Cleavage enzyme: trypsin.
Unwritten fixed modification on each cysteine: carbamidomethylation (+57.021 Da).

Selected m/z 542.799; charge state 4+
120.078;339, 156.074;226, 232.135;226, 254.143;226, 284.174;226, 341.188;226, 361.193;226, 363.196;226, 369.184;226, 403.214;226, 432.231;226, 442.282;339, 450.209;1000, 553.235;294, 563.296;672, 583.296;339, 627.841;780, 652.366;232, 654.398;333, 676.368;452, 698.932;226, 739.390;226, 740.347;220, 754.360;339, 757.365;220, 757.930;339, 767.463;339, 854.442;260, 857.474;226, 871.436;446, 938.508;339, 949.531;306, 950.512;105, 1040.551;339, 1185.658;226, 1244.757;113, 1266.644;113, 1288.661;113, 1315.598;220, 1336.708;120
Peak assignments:
627.841 b11++
120.078 Imm-F
757.930 b13++
767.463 y7
1040.551 b9
654.398 y6
284.174 y2
341.188 y3
1185.658 y11
Matches:
- RRVDVEDLGVDFLTIVGHK (prob. 90%)
Molecular formula: C96H158N28O29; Matched intensity: 26%; Precursor neutral mass: 2167.167 Da